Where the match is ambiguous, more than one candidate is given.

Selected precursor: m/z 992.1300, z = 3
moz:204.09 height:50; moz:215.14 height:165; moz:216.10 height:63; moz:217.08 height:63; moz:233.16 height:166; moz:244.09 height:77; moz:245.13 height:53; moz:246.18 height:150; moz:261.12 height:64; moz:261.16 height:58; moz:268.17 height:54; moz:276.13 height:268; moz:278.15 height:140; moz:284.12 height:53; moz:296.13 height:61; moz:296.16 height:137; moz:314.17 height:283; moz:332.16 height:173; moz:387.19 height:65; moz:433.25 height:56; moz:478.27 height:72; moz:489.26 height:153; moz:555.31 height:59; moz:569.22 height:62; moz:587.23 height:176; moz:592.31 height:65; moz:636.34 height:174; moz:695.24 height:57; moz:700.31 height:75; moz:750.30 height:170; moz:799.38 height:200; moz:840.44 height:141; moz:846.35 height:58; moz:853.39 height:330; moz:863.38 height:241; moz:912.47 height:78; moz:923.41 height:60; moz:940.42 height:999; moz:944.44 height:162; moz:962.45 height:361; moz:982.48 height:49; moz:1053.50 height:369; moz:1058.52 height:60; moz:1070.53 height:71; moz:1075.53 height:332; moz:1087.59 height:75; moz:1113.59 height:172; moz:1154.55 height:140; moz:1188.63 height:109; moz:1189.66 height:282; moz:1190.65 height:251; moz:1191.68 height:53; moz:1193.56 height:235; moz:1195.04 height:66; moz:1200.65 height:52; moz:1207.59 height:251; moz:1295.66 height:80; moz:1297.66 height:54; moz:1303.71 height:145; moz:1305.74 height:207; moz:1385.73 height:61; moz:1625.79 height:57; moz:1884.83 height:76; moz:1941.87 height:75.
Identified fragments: 246.18 is y2 | 489.26 is y4 | 636.34 is y5 | 853.39 is y7 | 940.42 is y8 | 1053.50 is y9 | 1154.55 is y10 | 261.12 is b2 | 750.30 is b7 | 863.38 is b8 | 962.45 is b9 | 1075.53 is b10 | 1188.63 is b11 | 923.41 is y8-NH3 | 944.44 is b9-H2O | 215.14 is LT internal | 216.10 is NT internal | 217.08 is TD internal | 244.09 is NE internal | 387.19 is GSEI internal | 587.23 is PTDGSE internal
Possible peptides:
1. YPTDGSEIVLLTDGEDNTISGC[+57.0215]FNEVK picked at isotope +1 | 90%
Calculated mass: 2972.3597 Da; Share of listed intensity explained: 48%; From protein: Calcium-activated chloride channel regulator 1 (CLCA1, A8K7I4); Protein's organism: Homo sapiens; Residues whose order the peaks leave open: Y1-P2, T3-E7, T12-N17, G21-C22, N24-E25, V26-K27

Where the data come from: The origin of the sample is Homo sapiens. Conditions of this sample: material: colon mucosa biopsy (sigmoid); clinical group: healthy control; method: nanoLC C18, Q Exactive Plus, positive DDA, label-free. Proteins were digested with trypsin. Fragmentation: HCD.